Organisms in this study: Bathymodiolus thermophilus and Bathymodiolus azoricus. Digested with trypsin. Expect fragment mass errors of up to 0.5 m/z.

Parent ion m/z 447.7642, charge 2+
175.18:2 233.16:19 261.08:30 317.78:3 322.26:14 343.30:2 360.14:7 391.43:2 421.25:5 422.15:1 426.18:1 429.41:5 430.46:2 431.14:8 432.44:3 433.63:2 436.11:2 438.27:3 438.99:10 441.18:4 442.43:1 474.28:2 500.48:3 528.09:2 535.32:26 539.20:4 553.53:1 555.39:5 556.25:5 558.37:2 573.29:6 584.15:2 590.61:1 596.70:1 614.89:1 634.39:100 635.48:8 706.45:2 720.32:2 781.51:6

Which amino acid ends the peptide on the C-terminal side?
That is arginine (R).

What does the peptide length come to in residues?
Residues: 7.

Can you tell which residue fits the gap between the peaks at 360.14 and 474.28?
The separation is 114.14, consistent with asparagine (N) at residue mass 114.04.

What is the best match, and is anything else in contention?
  LFVNVFR: 99%

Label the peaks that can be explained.
a2 = 233.16 | b2 = 261.08 | y5^2+ = 317.78 | y2 = 322.26 | b3 = 360.14 | y3 = 421.25 | y3 iso1 = 422.15 | parent-H2O^2+ = 438.99 | b4 = 474.28 | y4 = 535.32 | b5-H2O = 555.39 | b5 = 573.29 | y5 = 634.39 | y5 iso1 = 635.48 | y6 = 781.51

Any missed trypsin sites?
No.

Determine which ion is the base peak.
The ion y5 accounts for m/z 634.39: the last 5 residues (VNVFR), charge 1+.